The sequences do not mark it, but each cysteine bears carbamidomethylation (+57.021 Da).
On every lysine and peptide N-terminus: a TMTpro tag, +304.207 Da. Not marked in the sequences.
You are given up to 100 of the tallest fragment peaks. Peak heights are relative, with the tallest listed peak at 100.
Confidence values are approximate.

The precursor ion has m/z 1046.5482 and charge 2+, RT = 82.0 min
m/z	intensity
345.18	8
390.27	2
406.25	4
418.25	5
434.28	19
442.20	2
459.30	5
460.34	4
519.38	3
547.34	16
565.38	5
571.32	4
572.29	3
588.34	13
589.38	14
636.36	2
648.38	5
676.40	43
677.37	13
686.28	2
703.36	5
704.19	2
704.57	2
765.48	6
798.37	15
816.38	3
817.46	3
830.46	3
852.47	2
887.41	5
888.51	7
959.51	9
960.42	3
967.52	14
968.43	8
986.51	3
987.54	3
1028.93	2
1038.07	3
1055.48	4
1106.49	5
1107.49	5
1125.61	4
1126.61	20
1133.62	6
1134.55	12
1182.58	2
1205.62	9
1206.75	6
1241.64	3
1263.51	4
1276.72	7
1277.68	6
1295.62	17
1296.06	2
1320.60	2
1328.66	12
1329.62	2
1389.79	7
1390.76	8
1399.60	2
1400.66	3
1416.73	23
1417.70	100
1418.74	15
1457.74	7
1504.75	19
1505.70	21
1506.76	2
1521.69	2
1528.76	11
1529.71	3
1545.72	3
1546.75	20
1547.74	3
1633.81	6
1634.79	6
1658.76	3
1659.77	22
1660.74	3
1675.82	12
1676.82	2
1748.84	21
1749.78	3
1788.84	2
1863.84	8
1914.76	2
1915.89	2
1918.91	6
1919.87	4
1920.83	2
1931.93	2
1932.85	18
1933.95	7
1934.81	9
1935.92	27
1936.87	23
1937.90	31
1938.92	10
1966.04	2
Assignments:
676.40: b3
1416.73: y13
1505.70: b11 iso1
1504.75: b11
434.28: b1
547.34: b2
798.37: y7-H2O
588.34: y5
677.37: b3 iso1
1528.76: y14-NH3
959.51: b6
1205.62: b8
345.18: y3
1389.79: b10
1276.72: b9
1133.62: y10
1206.75: b8 iso1
1634.79: b12 iso1
1633.81: b12
1277.68: b9 iso1
887.41: y8
1106.49: b7
648.38: a3
703.36: y6
459.30: y4
571.32: y5-NH3
406.25: a1
960.42: b6 iso1
1658.76: y15
1545.72: y14
519.38: a2
1529.71: y14-NH3 iso1
986.51: y9
816.38: y7
830.46: b5
704.19: y6 iso1
686.28: y6-NH3
ID: EIEPGEFVAIDENGLR
How sure: 0.99
Next best: nothing close
Calculated mass: 2091.0809 Da
Error: +0.5 ppm
Share of listed intensity explained: 37%
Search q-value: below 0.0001
From protein: Amidophosphoribosyltransferase (purF, A0A291QBS5)
Protein positions: 296-311
Observed mass: 2091.082 Da
Order not fixed by the main ion series: P4-G5, G14-R16

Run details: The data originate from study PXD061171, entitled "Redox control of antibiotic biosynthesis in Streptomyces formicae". Derived from Streptomyces formicae. Recorded for this sample: material: whole-cell biomass; medium: SFM agar; time: 5 days growth. Enzymatic digestion was performed using trypsin. Note that the data were acquired on Orbitrap Eclipse with CID fragmentation. MS2 resolution: low (0.5 m/z tolerance).